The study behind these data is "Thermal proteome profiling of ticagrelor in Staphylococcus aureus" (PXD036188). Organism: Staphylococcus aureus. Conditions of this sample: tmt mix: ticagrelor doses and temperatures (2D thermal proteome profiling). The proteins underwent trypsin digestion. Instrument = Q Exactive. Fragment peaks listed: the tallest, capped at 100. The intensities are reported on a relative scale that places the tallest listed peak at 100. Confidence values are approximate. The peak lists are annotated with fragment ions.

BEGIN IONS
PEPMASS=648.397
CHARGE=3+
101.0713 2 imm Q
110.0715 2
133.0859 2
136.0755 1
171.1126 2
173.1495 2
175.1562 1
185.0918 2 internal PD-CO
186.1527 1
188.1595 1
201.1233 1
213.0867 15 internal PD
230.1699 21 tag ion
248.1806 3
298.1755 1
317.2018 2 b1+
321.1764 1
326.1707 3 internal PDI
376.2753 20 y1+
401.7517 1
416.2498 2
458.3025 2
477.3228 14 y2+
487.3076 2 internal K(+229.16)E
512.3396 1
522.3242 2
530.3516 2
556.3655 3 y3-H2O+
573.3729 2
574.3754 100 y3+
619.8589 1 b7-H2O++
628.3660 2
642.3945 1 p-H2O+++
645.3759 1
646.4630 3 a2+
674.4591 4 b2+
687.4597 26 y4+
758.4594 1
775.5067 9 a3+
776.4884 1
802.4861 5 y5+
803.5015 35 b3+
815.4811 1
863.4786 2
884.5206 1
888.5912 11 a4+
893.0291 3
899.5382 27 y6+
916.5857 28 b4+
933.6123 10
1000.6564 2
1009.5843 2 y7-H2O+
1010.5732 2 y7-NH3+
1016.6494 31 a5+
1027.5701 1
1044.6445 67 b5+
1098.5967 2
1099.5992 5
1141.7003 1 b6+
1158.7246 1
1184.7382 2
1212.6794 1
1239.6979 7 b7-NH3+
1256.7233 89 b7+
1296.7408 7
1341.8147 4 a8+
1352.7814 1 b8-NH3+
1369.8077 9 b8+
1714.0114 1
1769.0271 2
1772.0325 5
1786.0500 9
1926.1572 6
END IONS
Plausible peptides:
* (+229.16)-SK(+229.16)ELQPDIPTK(+229.16)	secure
PTMs: a TMT 6/10/11-plex tag on the N-terminus, a TMT 6/10/11-plex tag on K2 and a TMT 6/10/11-plex tag on K11; Chemical formula: C79[13C]12H154N17[15N]3O25; Share of listed intensity explained: 85%; Bonds covered: 10 of 10; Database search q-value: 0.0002; Protein match: Lipoyl synthase (lipA, P65285); Residues whose order the peaks leave open: none